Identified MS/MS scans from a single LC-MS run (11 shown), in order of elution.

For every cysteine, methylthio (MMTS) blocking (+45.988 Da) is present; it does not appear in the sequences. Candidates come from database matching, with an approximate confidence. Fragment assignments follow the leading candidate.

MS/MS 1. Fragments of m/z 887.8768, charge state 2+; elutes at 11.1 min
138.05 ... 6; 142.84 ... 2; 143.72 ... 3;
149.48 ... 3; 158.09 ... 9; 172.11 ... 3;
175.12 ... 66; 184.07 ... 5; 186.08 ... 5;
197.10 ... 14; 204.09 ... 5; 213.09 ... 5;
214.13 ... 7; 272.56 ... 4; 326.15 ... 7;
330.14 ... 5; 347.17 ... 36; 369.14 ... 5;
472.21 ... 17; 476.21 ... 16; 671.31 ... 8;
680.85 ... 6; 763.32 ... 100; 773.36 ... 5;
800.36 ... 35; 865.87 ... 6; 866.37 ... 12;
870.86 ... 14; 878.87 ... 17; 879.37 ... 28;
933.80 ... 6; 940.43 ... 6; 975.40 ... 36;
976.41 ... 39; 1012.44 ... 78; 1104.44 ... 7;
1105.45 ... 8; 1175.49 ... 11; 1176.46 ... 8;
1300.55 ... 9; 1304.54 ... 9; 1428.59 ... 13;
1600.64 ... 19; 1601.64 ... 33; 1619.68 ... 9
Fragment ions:
158.09	y(1)-NH3
175.12	y(1)
197.10	b(2)-NH3
213.09	internal-PD
214.13	b(2)
326.15	b(3)-NH3
330.14	y(3)-NH3
347.17	y(3)
472.21	b(4)
476.21	y(4)
671.31	b(6)
763.32	y(7)
800.36	b(7)
878.87	prec-H2O^2+
879.37	prec-NH3^2+
975.40	y(9)
976.41	y(9) isotope
1012.44	b(9)
1104.44	y(10)
1175.49	y(11)
1428.59	b(13)
1600.64	b(15)
1601.64	b(15) isotope
Top hit: GREEQAEPDGTEEGDR - 0.99
Share of listed intensity explained: 81%; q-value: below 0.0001; Observed mass: 1773.739 Da

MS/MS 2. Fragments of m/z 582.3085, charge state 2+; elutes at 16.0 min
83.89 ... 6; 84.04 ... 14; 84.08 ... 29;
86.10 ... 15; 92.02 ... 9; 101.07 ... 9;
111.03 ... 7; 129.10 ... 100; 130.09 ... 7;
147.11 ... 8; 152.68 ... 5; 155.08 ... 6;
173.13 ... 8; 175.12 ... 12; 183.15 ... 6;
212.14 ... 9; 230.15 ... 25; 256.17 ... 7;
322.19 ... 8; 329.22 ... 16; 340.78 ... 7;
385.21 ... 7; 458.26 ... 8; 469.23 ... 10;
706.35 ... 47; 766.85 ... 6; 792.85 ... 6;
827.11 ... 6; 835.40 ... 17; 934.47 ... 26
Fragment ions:
84.04	immonium E-H2O
84.08	immonium K-NH3
175.12	y(1)
212.14	b(2)-H2O
230.15	b(2)
322.19	y(2)
329.22	b(3)
458.26	b(4)
706.35	y(6)
835.40	y(7)
934.47	y(8)
Top hit: TKVEPASEFR - 0.99
Share of listed intensity explained: 47%; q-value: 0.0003; Protein's organism: Diaphorina citri; Observed mass: 1162.602 Da

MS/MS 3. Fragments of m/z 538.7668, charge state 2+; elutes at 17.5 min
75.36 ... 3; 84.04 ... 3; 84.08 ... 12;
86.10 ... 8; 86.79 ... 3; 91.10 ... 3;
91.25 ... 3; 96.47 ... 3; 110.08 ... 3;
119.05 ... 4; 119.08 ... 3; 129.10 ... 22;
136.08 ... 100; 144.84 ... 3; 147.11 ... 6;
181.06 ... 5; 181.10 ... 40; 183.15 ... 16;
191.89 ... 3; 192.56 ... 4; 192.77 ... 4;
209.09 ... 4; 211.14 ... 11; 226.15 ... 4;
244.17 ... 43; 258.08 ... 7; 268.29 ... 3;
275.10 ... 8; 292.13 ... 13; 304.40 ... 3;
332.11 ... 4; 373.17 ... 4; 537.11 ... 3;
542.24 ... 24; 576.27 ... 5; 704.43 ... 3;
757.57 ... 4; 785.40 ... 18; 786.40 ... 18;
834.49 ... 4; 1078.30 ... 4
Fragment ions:
84.04	immonium E-H2O
84.08	immonium K-NH3
86.10	immonium L/I
129.10	y(1)-H2O
136.08	immonium Y
147.11	y(1)
183.15	internal-PI-CO
211.14	internal-PI
226.15	y(2)-H2O
244.17	y(2)
275.10	b(2)-NH3
292.13	b(2)
332.11	internal-SED
542.24	internal-PISED
785.40	y(7)
Top hit: YQPISEDPK - 0.90
Share of listed intensity explained: 67%; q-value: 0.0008; Observed mass: 1075.519 Da

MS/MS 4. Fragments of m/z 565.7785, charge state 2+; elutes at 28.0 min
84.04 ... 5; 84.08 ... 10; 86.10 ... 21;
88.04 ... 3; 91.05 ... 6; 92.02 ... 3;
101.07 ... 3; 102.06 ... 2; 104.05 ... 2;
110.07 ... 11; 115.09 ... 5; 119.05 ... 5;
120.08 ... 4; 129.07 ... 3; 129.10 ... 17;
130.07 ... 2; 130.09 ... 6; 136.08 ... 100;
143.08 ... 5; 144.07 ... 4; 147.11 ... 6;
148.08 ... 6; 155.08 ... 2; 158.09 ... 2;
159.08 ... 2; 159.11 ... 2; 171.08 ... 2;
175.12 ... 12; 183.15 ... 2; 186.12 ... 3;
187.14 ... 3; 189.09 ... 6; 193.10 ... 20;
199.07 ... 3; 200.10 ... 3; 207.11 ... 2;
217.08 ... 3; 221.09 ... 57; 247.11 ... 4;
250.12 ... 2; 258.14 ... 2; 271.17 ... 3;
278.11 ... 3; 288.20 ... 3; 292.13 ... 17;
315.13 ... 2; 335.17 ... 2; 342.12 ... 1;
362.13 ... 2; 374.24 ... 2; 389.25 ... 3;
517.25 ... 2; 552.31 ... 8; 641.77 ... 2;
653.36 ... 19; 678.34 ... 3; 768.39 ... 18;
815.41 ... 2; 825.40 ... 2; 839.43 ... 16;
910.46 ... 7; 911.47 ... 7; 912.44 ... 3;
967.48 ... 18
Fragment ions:
86.10	immonium L/I
88.04	immonium D
101.07	internal-GA-CO
115.09	internal-AA-CO
129.07	internal-GA
136.08	immonium Y
143.08	internal-AA
158.09	y(1)-NH3
175.12	y(1)
189.09	internal-DT-CO
193.10	a(2)
199.07	internal-DT-H2O
200.10	internal-GAA
217.08	internal-DT
221.09	b(2)
271.17	y(2)-NH3
288.20	y(2)
292.13	b(3)
315.13	internal-GAAD
389.25	y(3)
552.31	y(4)
653.36	y(5)
768.39	y(6)
839.43	y(7)
910.46	y(8)
911.47	y(8) isotope
967.48	y(9)
Top hit: YGAADTYTLR - 0.99
Share of listed intensity explained: 73%; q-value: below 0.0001; Protein's organism: Diaphorina citri; Observed mass: 1129.542 Da

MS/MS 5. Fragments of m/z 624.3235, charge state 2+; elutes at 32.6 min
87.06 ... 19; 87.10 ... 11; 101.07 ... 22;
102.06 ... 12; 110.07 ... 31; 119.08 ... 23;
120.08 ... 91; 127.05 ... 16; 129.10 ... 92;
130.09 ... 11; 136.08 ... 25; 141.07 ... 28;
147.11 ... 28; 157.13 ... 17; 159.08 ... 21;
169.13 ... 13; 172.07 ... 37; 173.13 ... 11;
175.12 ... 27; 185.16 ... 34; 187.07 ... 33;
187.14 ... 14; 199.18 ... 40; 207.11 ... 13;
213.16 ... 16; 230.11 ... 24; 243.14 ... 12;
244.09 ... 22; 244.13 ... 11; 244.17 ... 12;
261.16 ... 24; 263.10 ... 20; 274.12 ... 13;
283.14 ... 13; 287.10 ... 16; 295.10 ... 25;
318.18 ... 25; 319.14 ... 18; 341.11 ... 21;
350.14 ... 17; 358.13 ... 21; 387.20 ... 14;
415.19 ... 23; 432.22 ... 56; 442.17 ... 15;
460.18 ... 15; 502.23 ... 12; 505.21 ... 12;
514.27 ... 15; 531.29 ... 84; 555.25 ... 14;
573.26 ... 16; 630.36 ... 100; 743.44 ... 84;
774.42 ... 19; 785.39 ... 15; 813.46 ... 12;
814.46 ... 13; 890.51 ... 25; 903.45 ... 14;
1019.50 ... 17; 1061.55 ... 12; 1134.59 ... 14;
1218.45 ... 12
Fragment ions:
87.06	immonium N
120.08	immonium F
129.10	y(1)-H2O
130.09	y(1)-NH3
147.11	y(1)
159.08	a(2)
172.07	internal-GN
185.16	internal-LV-CO
187.07	b(2)
213.16	internal-LV
244.09	b(3)
244.13	y(2)-NH3
261.16	y(2)
287.10	internal-DGN
318.18	y(3)
319.14	internal-GNF
341.11	b(4)-NH3
358.13	b(4)
415.19	y(4)-NH3
432.22	y(4)
505.21	b(5)
514.27	y(5)-NH3
531.29	y(5)
630.36	y(6)
743.44	y(7)
890.51	y(8)
1061.55	y(10)
Top hit: ADGNFLVVNGNK - 0.99
Share of listed intensity explained: 60%; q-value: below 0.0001; Protein's organism: Diaphorina citri; Observed mass: 1246.632 Da

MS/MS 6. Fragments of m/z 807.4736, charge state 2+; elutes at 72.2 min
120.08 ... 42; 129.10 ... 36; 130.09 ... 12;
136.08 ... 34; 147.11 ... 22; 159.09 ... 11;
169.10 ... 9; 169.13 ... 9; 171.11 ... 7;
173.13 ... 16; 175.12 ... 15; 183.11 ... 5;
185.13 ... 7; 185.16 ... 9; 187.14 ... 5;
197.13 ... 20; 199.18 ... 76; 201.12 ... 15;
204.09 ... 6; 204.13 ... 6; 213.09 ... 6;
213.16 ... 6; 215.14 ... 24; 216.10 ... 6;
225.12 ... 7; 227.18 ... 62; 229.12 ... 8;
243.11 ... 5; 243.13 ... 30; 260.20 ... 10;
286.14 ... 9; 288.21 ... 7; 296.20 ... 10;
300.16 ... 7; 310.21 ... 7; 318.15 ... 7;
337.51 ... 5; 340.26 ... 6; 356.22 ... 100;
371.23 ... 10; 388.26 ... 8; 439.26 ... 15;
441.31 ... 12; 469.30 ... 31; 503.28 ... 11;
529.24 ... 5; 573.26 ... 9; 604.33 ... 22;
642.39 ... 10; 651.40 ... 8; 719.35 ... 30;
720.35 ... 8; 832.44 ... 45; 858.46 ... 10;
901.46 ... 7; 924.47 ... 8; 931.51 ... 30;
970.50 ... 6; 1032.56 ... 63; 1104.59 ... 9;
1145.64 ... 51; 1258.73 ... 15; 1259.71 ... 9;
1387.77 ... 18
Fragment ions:
129.10	y(1)-H2O
130.09	y(1)-NH3
147.11	y(1)
173.13	internal-TV-CO
183.11	internal-TV-H2O
185.16	internal-VI-CO
187.14	internal-LT-CO
197.13	internal-LT-H2O
199.18	a(2)
201.12	internal-TV
213.16	internal-VI
215.14	internal-LT
225.12	internal-IE-H2O
227.18	b(2)
229.12	internal-ID
243.13	internal-IE
260.20	y(2)
356.22	b(3)
371.23	y(3)-NH3
388.26	y(3)
441.31	a(4)
469.30	b(4)
503.28	y(4)
604.33	y(5)
719.35	y(6)
832.44	y(7)
931.51	y(8)
1032.56	y(9)
1145.64	y(10)
1258.73	y(11)
1387.77	y(12)
Top hit: IIEILTVIDTDQLK - 0.99
Share of listed intensity explained: 71%; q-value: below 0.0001; Protein's organism: Diaphorina citri; Observed mass: 1612.933 Da

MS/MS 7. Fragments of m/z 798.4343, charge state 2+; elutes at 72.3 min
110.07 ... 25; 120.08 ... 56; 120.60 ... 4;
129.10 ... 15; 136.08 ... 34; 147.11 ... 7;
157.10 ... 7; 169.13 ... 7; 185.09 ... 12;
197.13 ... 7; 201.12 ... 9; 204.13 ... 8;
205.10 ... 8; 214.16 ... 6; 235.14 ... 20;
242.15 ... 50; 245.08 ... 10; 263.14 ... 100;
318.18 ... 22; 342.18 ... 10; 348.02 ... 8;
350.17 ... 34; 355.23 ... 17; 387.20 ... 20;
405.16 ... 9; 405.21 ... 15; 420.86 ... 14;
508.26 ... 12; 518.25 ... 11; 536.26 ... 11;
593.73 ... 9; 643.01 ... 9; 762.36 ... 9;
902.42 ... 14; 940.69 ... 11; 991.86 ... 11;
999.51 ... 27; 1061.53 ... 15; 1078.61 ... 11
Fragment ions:
110.07	immonium H
120.08	immonium F
129.10	y(1)-H2O
147.11	y(1)
204.13	y(2)
214.16	a(2)
242.15	b(2)
355.23	b(3)
999.51	y(8)
Top hit: LQLLEPFDIWHGK - 0.90
Share of listed intensity explained: 31%; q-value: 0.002; Protein's organism: Diaphorina citri; Observed mass: 1594.854 Da

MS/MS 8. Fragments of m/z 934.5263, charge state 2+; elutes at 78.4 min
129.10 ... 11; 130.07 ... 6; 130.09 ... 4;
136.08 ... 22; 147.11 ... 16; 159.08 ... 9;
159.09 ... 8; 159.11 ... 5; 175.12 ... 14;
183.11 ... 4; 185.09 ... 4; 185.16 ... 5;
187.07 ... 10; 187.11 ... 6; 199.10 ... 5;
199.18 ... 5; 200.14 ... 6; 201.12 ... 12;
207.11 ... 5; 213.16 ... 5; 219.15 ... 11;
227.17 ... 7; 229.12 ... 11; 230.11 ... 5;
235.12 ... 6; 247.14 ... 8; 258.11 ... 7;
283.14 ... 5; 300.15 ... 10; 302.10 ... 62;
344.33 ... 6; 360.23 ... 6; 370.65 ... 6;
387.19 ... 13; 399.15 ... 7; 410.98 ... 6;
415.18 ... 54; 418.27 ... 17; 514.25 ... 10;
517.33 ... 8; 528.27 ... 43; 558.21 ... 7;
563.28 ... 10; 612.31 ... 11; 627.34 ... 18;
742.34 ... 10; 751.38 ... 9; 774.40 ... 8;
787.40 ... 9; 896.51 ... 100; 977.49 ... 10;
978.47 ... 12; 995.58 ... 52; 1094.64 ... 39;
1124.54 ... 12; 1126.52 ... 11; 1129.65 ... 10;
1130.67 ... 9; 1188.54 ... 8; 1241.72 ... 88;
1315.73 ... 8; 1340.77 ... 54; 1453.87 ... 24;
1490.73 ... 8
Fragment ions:
159.08	a(2)
175.12	y(1)
185.16	internal-LV-CO
187.07	b(2)
199.18	internal-IL-CO
201.12	internal-DI-CO
213.16	internal-LV
219.15	internal-VF-CO
227.17	internal-IL
229.12	internal-DI
235.12	internal-PH
247.14	internal-VF
300.15	internal-ADI
302.10	b(3)
360.23	internal-LVF
387.19	a(4)
415.18	b(4)
528.27	b(5)
627.34	b(6)
774.40	b(7)
896.51	y(7)
995.58	y(8)
1094.64	y(9)
1241.72	y(10)
1453.87	y(12)
Top hit: DADILVFVVPHQFIVR - 0.99
Share of listed intensity explained: 62%; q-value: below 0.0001; Protein's organism: Diaphorina citri; Observed mass: 1867.038 Da

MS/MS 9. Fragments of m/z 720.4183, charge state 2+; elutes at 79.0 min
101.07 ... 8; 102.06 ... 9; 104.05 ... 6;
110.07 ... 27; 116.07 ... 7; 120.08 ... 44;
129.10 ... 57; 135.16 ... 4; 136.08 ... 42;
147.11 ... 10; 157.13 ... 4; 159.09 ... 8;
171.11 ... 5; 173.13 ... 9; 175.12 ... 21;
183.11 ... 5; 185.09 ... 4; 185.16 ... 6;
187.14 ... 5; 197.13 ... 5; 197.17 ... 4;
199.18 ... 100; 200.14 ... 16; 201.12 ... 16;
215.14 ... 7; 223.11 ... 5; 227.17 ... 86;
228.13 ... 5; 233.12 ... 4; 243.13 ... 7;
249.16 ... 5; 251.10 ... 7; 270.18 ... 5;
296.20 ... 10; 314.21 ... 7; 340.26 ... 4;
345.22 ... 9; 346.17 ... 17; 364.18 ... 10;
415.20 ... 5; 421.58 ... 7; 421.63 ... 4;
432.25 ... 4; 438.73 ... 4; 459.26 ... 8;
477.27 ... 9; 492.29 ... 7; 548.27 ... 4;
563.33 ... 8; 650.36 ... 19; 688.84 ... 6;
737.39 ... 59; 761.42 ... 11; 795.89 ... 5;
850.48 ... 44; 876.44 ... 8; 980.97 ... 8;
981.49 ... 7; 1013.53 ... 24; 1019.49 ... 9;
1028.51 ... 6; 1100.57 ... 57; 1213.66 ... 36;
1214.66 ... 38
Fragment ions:
120.08	immonium F
136.08	immonium Y
171.11	internal-GI
173.13	internal-LS-CO
175.12	y(1)
183.11	internal-LS-H2O
199.18	a(2)
201.12	internal-LS
223.11	internal-SY-CO
227.17	b(2)
251.10	internal-SY
296.20	internal-LLS-H2O
314.21	internal-LLS
340.26	b(3)
345.22	y(3)
346.17	internal-LSY-H2O
364.18	internal-LSY
477.27	internal-LLSY
492.29	y(4)
563.33	y(5)
650.36	y(6)
737.39	y(7)
850.48	y(8)
1013.53	y(9)
1100.57	y(10)
1213.66	y(11)
1214.66	y(11) isotope
Top hit: ILLSYLSSAFGIR - 0.99
Share of listed intensity explained: 69%; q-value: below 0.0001; Protein's organism: Diaphorina citri; Observed mass: 1438.822 Da

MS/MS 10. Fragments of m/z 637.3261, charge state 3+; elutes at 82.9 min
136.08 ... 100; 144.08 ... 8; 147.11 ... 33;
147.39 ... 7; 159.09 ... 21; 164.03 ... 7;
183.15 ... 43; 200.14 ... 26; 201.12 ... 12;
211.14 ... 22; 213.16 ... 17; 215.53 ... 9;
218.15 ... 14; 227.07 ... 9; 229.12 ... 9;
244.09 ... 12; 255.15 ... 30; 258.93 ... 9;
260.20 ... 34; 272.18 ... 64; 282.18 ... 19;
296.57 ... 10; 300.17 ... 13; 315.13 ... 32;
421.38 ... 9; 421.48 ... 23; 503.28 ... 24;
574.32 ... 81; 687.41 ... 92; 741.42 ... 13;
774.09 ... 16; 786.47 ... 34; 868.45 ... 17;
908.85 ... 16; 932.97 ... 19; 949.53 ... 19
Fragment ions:
136.08	immonium Y
147.11	y(1)
159.09	immonium W
183.15	internal-LP-CO
201.12	internal-DL-CO
211.14	internal-LP
213.16	internal-VL
229.12	internal-DL
244.09	internal-QD
260.20	y(2)
272.18	a(2)
282.18	internal-PLA
300.17	b(2)
315.13	internal-AQD
503.28	y(4)
574.32	y(5)
687.41	y(6)
786.47	y(7)
949.53	y(8)
Top hit: WLPLAGSCSYVLAQDLK - 0.99
Share of listed intensity explained: 74%; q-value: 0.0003; Protein's organism: Diaphorina citri; Observed mass: 1908.956 Da

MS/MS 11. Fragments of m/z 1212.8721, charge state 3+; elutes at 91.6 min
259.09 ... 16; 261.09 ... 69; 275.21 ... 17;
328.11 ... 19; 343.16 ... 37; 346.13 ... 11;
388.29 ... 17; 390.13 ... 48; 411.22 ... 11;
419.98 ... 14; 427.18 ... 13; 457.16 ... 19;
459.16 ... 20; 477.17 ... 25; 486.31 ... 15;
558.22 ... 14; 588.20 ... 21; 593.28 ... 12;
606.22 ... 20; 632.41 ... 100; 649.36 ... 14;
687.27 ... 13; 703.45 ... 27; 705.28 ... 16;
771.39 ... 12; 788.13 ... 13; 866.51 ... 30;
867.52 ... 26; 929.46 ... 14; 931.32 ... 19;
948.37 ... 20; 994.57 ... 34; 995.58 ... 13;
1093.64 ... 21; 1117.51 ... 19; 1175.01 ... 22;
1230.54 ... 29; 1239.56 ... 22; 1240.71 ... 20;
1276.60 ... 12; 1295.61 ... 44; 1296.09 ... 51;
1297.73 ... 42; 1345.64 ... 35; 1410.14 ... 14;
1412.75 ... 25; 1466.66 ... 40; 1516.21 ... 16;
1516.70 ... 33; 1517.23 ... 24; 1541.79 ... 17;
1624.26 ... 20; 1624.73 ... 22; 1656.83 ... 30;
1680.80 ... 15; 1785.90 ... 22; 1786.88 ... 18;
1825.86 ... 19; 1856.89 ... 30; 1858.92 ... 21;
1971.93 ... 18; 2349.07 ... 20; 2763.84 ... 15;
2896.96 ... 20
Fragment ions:
259.09	internal-EE
261.09	b(2)
275.21	y(2)
328.11	internal-EES-H2O
343.16	internal-EVN
346.13	internal-EES
388.29	y(3)
390.13	b(3)
459.16	b(4)-H2O
477.17	b(4)
486.31	internal-PFLK
588.20	b(5)-H2O
606.22	b(5)
632.41	y(5)
649.36	y(11)^2+
687.27	b(6)-H2O
703.45	y(6)
705.28	b(6)
771.39	y(13)^2+
866.51	y(7)
931.32	b(8)-NH3
948.37	b(8)
994.57	y(8)
1093.64	y(9)
1117.51	y(19)^2+
1175.01	y(20)^2+
1230.54	y(21)-NH3^2+
1240.71	y(10)
1295.61	y(22)^2+
1297.73	y(11)
1412.75	y(12)
1466.66	y(25)^2+
1516.21	y(26)^2+
1516.70	y(26)^2+ isotope
1541.79	y(13)
1624.26	y(28)^2+
1656.83	y(14)
1785.90	y(15)
1856.89	y(16)
1971.93	y(17)
2349.07	y(20)
Top hit: MEESEVNEVLQDCLDAEDEDGFVQYAPFLKK - 0.99
Share of listed intensity explained: 71%; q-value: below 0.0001; Protein's organism: Diaphorina citri; Observed mass: 3635.594 Da

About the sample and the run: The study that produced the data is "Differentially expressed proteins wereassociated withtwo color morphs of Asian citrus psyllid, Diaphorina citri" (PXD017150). Sampled organism(s): Diaphorina citri. enzyme=trypsin. Which instrument? Q Exactive.